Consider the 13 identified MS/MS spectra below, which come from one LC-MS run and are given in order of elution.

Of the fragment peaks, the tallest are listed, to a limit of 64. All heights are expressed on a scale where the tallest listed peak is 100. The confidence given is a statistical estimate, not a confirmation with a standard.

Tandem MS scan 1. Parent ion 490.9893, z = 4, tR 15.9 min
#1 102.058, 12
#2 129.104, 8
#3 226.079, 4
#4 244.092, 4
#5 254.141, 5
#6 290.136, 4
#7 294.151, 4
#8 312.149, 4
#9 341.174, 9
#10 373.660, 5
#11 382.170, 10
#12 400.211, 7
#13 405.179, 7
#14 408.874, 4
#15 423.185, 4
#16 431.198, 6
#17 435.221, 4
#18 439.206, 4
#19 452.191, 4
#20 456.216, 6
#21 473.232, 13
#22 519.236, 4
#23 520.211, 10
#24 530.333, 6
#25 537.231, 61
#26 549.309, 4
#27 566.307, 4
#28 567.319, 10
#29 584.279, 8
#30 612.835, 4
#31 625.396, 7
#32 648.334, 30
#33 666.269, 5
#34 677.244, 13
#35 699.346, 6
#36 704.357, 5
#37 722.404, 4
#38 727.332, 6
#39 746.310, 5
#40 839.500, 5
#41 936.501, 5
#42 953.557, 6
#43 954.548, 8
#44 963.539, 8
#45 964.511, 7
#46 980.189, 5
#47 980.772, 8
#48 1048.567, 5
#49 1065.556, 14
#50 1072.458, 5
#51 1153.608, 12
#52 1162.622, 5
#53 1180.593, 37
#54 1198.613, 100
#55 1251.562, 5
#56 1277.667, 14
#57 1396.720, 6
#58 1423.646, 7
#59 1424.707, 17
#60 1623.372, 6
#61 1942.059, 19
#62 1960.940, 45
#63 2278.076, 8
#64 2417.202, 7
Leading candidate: EDLKVHFLTDPENEM(ox)K (0.90)
PTMs: oxidation on M15 | Intensity explained: 67% | Species: Homo sapiens
Identified fragments: 102.058: a1 | 129.104: y1-H2O | 226.079: int. EN-H2O | 244.092: int. EN | 294.151: y2 | 373.660: y6-NH3++ | 382.170: y6++ | 400.211: b10+++ | 405.179: y3-H2O | 423.185: y3 | 435.221: b7++ | 473.232: y4-CH4SO | 519.236: y4-H2O | 520.211: y4-NH3 | 537.231: y4 | 567.319: b5-H2O | 648.334: b11++ | 666.269: y5 | 704.357: b6-H2O | 722.404: b6 | 746.310: y6-NH3 | 964.511: b8-H2O | 1065.556: b9-H2O | 1180.593: b10-H2O | 1198.613: b10 | 1277.667: b11-H2O | 1396.720: a12 | 1424.707: b12 | 1960.940: parent

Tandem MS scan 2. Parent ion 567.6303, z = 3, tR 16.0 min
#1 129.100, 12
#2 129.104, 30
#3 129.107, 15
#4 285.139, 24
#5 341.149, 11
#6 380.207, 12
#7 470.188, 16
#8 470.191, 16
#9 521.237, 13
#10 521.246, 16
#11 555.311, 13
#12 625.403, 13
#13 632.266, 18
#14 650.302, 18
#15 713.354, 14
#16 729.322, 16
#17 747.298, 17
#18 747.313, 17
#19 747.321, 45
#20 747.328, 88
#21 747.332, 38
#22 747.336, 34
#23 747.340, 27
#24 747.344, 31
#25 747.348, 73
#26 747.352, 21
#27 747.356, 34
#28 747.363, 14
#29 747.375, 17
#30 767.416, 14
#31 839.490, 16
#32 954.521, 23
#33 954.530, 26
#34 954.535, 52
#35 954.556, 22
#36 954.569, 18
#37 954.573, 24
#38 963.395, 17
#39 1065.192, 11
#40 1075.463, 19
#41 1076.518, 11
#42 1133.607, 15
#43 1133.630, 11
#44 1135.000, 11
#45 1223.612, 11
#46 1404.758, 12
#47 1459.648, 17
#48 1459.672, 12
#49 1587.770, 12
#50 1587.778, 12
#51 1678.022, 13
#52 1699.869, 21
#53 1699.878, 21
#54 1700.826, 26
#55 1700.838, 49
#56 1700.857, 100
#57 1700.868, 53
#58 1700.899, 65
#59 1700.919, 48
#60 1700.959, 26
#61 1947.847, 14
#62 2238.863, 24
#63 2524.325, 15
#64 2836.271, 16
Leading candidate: LKVHFLTDPENEMK (0.90)
PTMs: none | Intensity explained: 22% | Species: Homo sapiens
Identified fragments: 129.100: y1-H2O | 521.237: y4 | 625.403: b5 | 632.266: y5-H2O | 650.302: y5 | 729.322: y6-H2O | 747.336: y6 | 839.490: b7 | 954.535: b8 | 963.395: y8 | 1076.518: y9 | 1459.672: y12 | 1587.778: y13 | 1700.857: parent

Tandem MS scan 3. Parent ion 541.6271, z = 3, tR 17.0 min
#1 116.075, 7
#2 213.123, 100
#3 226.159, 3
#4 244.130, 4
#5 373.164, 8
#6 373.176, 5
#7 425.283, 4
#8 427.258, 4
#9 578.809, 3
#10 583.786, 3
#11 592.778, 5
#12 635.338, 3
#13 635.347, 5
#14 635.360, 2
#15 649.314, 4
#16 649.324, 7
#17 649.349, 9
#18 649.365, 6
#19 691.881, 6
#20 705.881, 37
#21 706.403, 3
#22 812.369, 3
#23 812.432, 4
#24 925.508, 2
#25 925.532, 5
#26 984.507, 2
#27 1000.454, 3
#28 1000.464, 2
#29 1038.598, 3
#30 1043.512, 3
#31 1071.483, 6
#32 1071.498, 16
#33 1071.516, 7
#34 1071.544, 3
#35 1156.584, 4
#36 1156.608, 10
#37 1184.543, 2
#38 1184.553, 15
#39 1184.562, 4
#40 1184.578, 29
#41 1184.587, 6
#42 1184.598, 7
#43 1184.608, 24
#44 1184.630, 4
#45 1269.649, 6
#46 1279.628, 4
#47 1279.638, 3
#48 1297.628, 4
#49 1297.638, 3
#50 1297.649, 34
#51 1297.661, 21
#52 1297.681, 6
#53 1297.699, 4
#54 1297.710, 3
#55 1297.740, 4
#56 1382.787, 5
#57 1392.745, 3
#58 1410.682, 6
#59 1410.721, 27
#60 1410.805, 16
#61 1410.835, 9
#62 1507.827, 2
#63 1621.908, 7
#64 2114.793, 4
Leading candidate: KDEPKSGEEALIIPP (0.99)
PTMs: none | Intensity explained: 51% | Species: Homo sapiens
Identified fragments: 116.075: y1 | 213.123: y2 | 226.159: int. PK | 244.130: b2 | 373.176: b3 | 427.258: int. EALI | 583.786: b11-H2O++ | 592.778: b11++ | 649.324: b12++ | 705.881: b13++ | 1000.454: b9 | 1043.512: a10 | 1071.498: b10 | 1156.584: a11 | 1184.578: b11 | 1279.638: b12-H2O | 1297.661: b12 | 1392.745: b13-H2O | 1410.721: b13 | 1507.827: b14

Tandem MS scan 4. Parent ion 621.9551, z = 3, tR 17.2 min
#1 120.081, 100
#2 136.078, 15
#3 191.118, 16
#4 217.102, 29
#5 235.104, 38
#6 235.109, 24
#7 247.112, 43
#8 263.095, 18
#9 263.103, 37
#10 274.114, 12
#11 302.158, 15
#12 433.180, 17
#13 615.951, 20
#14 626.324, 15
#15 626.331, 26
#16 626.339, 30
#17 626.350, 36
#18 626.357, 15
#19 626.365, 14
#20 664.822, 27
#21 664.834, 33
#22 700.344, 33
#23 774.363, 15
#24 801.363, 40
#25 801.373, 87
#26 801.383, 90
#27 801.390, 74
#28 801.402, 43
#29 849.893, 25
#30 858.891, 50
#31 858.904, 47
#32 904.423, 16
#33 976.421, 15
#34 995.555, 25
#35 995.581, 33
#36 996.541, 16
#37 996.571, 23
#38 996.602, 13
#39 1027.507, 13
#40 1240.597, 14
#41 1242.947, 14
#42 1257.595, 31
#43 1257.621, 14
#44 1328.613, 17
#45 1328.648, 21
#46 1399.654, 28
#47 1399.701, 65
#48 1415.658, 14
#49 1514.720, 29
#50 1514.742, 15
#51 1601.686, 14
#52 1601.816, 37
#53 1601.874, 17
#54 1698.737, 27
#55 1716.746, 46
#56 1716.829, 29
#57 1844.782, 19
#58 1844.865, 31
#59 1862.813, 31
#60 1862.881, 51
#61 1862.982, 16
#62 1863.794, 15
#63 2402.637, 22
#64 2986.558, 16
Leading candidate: FDSDAASQRMEPRAPW (0.99)
PTMs: none | Intensity explained: 36% | Species: Homo sapiens
Identified fragments: 120.081: imm F | 235.109: a2 | 263.103: b2 | 302.158: y2 | 615.951: parent-H2O+++ | 626.339: y5 | 664.834: y11++ | 700.344: y12++ | 801.383: y14++ | 849.893: y15-H2O++ | 858.891: y15++ | 1240.597: y10-NH3 | 1257.621: y10 | 1328.648: y11 | 1399.701: y12 | 1514.720: y13 | 1698.737: y15-H2O | 1716.746: y15

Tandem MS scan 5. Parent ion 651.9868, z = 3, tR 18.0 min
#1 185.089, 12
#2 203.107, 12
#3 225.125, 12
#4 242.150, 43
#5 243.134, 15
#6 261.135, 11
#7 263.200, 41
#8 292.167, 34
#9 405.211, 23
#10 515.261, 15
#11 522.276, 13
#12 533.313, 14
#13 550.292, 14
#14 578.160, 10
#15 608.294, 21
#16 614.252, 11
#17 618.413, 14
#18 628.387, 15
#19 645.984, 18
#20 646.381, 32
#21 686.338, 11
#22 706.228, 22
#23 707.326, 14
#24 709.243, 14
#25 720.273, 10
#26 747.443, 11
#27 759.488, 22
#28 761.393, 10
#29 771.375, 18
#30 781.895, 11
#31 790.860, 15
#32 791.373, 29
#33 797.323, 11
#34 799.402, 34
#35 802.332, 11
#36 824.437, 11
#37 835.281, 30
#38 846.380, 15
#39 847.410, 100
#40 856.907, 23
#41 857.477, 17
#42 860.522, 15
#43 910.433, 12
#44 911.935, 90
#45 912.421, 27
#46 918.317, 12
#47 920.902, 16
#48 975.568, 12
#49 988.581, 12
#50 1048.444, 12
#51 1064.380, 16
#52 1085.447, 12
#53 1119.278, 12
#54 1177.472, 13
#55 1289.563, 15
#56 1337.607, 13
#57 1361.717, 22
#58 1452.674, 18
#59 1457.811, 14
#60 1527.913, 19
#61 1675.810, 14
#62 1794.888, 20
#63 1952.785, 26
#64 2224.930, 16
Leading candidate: IQYKILTQKEDDCDEI (0.99)
PTMs: none | Intensity explained: 46% | Species: Homo sapiens
Identified fragments: 225.125: b2-NH3 | 242.150: b2 | 243.134: y2-H2O | 261.135: y2 | 292.167: int. YK | 405.211: b3 | 533.313: b4 | 628.387: b5-H2O | 645.984: parent-H2O+++ | 646.381: b5 | 709.243: y6 | 759.488: b6 | 847.410: b14++ | 856.907: y14++ | 860.522: b7 | 911.935: b15++ | 912.421: y15-NH3++ | 920.902: y15++ | 988.581: b8 | 1177.472: y10-H2O | 1457.811: b12-H2O | 1675.810: b14-H2O

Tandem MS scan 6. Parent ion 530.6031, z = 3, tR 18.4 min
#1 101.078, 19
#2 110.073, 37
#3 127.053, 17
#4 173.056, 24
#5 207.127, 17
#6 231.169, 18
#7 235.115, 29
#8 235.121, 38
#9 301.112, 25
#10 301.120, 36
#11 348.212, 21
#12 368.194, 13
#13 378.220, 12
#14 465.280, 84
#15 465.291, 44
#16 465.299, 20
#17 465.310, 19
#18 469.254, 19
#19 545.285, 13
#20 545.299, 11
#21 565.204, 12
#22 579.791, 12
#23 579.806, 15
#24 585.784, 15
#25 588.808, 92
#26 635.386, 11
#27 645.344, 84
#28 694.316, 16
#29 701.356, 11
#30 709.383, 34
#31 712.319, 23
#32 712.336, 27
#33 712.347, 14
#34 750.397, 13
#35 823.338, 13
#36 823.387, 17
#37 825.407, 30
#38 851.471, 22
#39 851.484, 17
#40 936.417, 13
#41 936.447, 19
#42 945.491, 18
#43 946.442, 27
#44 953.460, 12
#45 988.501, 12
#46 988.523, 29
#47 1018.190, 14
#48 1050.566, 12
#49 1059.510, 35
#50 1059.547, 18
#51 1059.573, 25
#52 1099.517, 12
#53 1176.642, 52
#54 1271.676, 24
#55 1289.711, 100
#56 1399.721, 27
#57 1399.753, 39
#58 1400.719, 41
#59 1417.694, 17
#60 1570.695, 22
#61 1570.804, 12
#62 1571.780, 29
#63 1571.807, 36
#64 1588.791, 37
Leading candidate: GDQLSTHTDGIPHLV (0.99)
PTMs: none | Intensity explained: 45% | Species: Homo sapiens
Identified fragments: 110.073: imm H | 173.056: b2 | 207.127: int. PH-CO | 231.169: y2 | 235.121: int. PH | 301.112: b3 | 465.280: y4 | 545.285: y10++ | 579.806: y11-H2O++ | 588.808: y11++ | 635.386: y6 | 645.344: y12++ | 709.383: y13++ | 750.397: y7 | 823.338: b8-NH3 | 851.471: y8 | 988.523: y9 | 1271.676: y12-H2O | 1289.711: y12 | 1399.721: y13-H2O | 1400.719: y13-NH3

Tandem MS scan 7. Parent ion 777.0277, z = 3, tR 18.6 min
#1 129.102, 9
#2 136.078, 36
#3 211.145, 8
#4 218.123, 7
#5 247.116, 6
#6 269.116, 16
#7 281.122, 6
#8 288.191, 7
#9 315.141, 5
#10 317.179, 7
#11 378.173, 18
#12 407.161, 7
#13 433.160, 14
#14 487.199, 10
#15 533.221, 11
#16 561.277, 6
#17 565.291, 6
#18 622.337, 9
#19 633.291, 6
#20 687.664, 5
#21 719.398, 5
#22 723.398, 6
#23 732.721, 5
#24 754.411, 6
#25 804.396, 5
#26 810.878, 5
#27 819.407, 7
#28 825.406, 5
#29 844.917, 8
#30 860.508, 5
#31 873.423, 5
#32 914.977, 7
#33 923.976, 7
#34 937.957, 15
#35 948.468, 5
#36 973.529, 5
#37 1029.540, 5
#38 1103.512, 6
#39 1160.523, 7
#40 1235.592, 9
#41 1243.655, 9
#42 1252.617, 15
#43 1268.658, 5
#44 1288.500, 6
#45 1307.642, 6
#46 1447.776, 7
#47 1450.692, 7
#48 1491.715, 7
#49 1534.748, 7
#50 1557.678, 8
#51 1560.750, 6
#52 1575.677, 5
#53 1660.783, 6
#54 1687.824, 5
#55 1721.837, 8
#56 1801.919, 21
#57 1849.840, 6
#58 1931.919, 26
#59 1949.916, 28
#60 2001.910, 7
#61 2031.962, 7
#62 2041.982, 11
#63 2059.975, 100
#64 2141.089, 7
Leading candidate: LPGQKTEFKVDSDDQWGEYS (0.90)
PTMs: none | Intensity explained: 29% | Species: Homo sapiens
Identified fragments: 136.078: imm Y | 211.145: b2 | 269.116: y2 | 378.173: int. TEF | 487.199: int. DQWG | 622.337: b11++ | 754.411: b7 | 844.917: b15++ | 937.957: b16++ | 1103.512: b19-H2O++ | 1243.655: b11 | 1557.678: y13-H2O | 1560.750: b14 | 1575.677: y13 | 1931.919: b17

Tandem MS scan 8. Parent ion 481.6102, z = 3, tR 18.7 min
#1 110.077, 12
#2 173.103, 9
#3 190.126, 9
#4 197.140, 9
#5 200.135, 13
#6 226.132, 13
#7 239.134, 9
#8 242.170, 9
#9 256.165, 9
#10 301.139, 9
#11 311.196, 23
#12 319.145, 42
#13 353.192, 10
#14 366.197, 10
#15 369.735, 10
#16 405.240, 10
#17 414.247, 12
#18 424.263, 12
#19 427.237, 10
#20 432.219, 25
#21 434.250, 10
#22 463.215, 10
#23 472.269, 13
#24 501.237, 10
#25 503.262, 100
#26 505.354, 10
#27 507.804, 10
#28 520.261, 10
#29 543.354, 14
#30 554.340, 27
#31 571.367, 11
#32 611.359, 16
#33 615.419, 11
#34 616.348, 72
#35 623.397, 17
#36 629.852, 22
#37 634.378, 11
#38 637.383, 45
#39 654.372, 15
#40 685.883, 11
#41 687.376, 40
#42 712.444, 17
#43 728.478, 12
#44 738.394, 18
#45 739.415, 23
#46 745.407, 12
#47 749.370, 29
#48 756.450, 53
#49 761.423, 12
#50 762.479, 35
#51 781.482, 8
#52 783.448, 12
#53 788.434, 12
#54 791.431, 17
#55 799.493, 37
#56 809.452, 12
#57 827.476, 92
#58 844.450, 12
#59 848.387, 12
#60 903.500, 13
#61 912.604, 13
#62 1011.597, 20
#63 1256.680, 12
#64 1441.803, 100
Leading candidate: NVRIATTALAIYH (0.99)
PTMs: none | Intensity explained: 45% | Species: Homo sapiens
Identified fragments: 256.165: int. ALA | 319.145: y2 | 353.192: b3-NH3 | 405.240: b8-H2O++ | 414.247: b8++ | 432.219: y3 | 503.262: y4 | 554.340: b5 | 616.348: y5 | 637.383: b6-H2O | 687.376: y6 | 739.415: b7-NH3 | 756.450: b7 | 788.434: y7 | 809.452: b8-H2O | 827.476: b8 | 1011.597: b10

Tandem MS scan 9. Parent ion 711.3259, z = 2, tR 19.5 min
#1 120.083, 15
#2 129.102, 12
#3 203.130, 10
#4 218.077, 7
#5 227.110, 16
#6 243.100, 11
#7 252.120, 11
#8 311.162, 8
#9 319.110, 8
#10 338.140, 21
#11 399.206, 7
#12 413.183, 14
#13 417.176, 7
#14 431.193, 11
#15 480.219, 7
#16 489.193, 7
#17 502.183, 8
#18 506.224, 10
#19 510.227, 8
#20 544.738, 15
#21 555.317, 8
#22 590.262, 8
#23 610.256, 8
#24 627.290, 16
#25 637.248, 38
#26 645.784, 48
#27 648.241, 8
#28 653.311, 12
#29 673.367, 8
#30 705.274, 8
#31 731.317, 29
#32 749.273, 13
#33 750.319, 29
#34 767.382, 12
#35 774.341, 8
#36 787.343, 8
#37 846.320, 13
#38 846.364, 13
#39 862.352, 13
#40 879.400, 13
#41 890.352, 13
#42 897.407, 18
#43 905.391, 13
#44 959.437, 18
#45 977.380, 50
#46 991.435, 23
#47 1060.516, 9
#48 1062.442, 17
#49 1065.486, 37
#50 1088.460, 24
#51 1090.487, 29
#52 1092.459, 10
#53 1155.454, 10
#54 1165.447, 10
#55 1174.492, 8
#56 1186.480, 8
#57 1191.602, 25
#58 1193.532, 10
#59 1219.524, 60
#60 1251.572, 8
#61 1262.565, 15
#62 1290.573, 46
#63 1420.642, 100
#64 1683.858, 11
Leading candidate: MPTSARCDDLEAL (0.99)
PTMs: none | Intensity explained: 31% | Species: Homo sapiens
Identified fragments: 417.176: b4 | 489.193: b9++ | 610.256: b11++ | 627.290: b6-NH3 | 637.248: b12-NH3++ | 645.784: b12++ | 862.352: b8 | 977.380: b9 | 1090.487: b10 | 1092.459: y10 | 1193.532: y11 | 1219.524: b11 | 1290.573: b12

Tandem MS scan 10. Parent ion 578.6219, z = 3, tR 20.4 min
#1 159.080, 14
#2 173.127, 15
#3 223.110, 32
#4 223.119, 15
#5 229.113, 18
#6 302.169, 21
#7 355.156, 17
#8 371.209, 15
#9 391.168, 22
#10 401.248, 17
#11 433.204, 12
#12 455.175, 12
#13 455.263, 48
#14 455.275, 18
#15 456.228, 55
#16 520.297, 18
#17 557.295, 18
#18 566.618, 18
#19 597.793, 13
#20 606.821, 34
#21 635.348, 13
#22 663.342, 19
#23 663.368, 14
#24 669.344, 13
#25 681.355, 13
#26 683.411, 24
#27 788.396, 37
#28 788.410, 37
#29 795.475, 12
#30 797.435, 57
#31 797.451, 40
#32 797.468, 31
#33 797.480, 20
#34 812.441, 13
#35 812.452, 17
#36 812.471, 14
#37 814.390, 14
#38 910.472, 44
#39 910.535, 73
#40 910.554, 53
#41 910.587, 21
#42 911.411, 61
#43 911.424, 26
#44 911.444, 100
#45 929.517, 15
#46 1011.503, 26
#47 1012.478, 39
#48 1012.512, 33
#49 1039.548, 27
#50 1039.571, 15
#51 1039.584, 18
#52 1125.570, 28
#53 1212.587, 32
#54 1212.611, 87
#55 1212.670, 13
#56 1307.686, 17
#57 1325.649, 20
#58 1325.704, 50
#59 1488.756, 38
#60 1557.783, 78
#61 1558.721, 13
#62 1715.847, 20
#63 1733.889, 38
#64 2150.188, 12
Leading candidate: ASSYLSLTPEQWKSH (0.99)
PTMs: none | Intensity explained: 40%
Identified fragments: 159.080: b2 | 302.169: int. SLT | 371.209: y3 | 391.168: b4-H2O | 456.228: y7++ | 557.295: y4 | 597.793: y10-H2O++ | 606.821: y10++ | 663.342: y11++ | 669.344: int. PEQWK | 788.396: y13++ | 814.390: y6 | 911.444: y7 | 1012.478: y8 | 1125.570: y9 | 1212.611: y10 | 1307.686: y11-H2O | 1325.704: y11 | 1488.756: y12 | 1557.783: y13-H2O | 1558.721: y13-NH3

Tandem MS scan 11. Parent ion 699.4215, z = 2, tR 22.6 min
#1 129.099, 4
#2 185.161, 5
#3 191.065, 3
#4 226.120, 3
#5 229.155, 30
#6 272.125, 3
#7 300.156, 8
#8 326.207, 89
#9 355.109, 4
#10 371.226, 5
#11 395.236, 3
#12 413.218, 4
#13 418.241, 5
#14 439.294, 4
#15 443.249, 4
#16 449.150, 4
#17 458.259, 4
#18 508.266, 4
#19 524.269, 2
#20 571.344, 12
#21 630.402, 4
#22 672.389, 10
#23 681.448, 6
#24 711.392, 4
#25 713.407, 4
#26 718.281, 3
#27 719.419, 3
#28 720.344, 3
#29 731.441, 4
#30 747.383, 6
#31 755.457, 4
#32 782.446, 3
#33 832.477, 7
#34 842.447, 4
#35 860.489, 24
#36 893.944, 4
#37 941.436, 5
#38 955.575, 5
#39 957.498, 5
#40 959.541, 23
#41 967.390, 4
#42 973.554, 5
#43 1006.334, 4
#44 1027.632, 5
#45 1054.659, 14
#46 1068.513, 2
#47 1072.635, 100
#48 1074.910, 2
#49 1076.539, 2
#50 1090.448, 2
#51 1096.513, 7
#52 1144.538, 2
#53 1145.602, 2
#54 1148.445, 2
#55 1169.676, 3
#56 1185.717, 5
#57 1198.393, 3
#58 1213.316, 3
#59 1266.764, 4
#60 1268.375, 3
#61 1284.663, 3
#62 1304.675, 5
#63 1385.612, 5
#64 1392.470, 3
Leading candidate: LVSTTKTEVIPPL (0.90)
PTMs: none | Intensity explained: 64% | Species: Homo sapiens
Identified fragments: 185.161: a2 | 229.155: y2 | 326.207: y3 | 439.294: y4 | 443.249: int. TEVI | 458.259: int. KTEV | 630.402: b6 | 713.407: b7-H2O | 731.441: b7 | 832.477: a8 | 842.447: b8-H2O | 860.489: b8 | 959.541: b9 | 1054.659: b10-H2O | 1072.635: b10 | 1169.676: b11 | 1185.717: y11 | 1266.764: b12

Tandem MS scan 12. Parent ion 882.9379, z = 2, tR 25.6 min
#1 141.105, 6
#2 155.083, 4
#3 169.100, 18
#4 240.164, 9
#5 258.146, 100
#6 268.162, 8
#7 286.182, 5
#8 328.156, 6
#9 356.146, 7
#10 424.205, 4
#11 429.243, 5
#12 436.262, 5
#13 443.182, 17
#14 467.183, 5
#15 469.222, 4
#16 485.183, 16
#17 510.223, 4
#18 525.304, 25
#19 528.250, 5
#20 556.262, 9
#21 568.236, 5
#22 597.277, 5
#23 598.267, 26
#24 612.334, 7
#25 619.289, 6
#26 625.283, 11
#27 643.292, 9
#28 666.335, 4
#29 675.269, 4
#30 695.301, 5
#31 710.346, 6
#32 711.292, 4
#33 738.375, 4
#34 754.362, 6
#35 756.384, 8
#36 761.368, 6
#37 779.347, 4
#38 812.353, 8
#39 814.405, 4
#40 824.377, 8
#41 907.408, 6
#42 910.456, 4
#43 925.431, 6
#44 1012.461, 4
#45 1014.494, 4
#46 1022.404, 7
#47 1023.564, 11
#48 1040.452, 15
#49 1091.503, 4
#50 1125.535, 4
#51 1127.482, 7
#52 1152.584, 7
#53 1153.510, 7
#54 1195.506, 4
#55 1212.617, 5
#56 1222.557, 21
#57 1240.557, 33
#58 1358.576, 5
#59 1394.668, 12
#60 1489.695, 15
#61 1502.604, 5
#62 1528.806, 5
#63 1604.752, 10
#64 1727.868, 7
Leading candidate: LPEEEPETDLSPGLPAA (0.90)
PTMs: none | Intensity explained: 68% | Species: Homo sapiens
Identified fragments: 141.105: int. PA-CO | 155.083: int. PG | 169.100: int. PA | 258.146: y3 | 268.162: int. PGL | 356.146: int. PEE | 436.262: int. PGLPA | 443.182: int. PETD | 469.222: b4 | 485.183: int. PEEE | 525.304: y6 | 556.262: int. PETDL | 598.267: b5 | 612.334: y7 | 643.292: int. PETDLS | 695.301: b6 | 711.292: int. PEEEPE | 824.377: b7 | 907.408: b8-H2O | 925.431: b8 | 1022.404: b9-H2O | 1040.452: b9 | 1125.535: a10 | 1153.510: b10 | 1222.557: b11-H2O | 1240.557: b11 | 1394.668: b13 | 1489.695: b14-H2O | 1604.752: b15

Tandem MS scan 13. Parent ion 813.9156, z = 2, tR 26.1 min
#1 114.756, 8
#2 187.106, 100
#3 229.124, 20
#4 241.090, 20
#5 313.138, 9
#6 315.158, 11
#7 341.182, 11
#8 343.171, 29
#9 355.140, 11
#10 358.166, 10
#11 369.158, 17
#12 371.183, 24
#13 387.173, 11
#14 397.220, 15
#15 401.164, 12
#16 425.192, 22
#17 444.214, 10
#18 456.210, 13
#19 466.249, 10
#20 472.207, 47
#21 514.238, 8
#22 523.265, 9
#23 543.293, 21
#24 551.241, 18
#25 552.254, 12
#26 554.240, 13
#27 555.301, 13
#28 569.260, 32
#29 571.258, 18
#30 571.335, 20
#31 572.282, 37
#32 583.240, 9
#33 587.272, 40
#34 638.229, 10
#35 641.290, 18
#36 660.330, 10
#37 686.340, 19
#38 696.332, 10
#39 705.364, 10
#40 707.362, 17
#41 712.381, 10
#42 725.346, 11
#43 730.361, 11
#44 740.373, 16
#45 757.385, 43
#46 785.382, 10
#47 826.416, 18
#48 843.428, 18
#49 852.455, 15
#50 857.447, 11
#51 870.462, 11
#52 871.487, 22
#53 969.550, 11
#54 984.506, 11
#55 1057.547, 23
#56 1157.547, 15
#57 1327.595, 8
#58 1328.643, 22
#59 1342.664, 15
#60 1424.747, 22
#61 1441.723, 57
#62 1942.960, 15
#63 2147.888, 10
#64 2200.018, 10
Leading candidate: VEENVPSSVTDVALPA (0.90)
PTMs: none | Intensity explained: 21% | Species: Homo sapiens
Identified fragments: 187.106: y2 | 229.124: b2 | 358.166: b3 | 444.214: a4 | 472.207: b4 | 554.240: b5-NH3 | 571.258: b5 | 1157.547: b11 | 1327.595: b13

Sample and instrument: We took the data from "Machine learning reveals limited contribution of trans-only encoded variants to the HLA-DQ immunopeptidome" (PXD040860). Source species: Homo sapiens. Sample details: run type: fraction series; strain: IHW09093; material: HLA-homozygous B lymphoblastoid cells; medium: RPMI with 15% fetal bovine serum and sodium pyruvate; extract: HLA-DQ-bound peptides (SPVL3 antibody affinity eluate); fraction: RP-HPLC fraction 21. Sample preparation did not include digestion with a protease. Acquired on TripleTOF 5600.